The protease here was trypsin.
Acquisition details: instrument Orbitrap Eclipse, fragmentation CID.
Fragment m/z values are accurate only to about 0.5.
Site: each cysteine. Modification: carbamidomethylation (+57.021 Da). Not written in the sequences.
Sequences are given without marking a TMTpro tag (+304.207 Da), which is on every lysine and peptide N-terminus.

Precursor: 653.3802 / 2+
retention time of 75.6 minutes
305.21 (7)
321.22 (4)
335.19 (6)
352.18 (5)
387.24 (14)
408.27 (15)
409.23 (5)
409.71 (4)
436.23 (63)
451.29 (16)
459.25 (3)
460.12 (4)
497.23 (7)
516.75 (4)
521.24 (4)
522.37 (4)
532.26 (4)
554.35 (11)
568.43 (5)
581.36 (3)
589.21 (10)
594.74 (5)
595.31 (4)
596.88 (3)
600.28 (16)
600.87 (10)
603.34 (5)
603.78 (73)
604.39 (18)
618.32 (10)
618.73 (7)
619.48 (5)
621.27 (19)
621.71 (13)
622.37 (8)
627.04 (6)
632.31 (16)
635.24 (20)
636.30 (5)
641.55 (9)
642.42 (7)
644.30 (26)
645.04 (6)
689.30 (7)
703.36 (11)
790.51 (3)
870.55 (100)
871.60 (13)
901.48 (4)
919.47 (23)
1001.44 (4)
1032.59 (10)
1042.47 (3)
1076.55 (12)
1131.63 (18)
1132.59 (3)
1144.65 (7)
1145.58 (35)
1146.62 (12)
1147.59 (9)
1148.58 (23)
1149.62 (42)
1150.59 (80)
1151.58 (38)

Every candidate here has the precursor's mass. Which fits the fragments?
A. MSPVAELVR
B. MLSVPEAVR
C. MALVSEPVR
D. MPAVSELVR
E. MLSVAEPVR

Answer: D
b and y ion matches: 8 for A, 5 for B, 4 for C, 12 for D and 5 for E.

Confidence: 99%
Peak annotations: 387.24 = y3; 408.27 = a1; 436.23 = b1; 603.34 = y5; 604.39 = b3; 644.30 = prec-H2O++; 703.36 = b4; 790.51 = b5; 870.55 = y8; 871.60 = y8 M+1; 901.48 = b6-H2O; 919.47 = b6; 1032.59 = b7; 1131.63 = b8; 1132.59 = b8 M+1